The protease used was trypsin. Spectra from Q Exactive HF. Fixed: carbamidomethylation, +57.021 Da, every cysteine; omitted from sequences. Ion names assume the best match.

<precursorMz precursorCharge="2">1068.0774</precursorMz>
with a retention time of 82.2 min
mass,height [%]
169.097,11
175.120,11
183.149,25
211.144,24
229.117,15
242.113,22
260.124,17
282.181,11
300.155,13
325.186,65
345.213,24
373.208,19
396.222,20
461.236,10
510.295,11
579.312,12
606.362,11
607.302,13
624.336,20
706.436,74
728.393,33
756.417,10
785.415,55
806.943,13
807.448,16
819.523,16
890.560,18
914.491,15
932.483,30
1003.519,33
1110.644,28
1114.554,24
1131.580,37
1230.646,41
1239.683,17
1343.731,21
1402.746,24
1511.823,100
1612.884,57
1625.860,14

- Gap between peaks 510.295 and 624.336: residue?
  The spacing of 114.041 matches asparagine (N), whose residue mass is 114.043.

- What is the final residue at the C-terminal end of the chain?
  Lysine, i.e. K.

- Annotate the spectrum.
  y15	1511.823
int PLN	325.186
y8	785.415
y12	1230.646
y11	1131.580
y7	728.393
y10	1003.519
y9	932.483
int PL-28	183.149
y11-17	1114.554
int PL	211.144
y13	1343.731
b6	624.336
int APLN	396.222
b2	229.117
y16	1625.860
b6-17	607.302
b3	300.155
int PLNPAL	606.362
b5	510.295
int APL	282.181
int AP	169.097
y15(2+)	756.417
y4	461.236

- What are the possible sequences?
  VEAPLNPALVQAFGPGLENAK 99%

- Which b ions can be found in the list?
  b2, b3, b5 and b6.

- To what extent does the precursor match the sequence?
  The mass error is -0.9 ppm, as the calculated m/z is 1068.0784.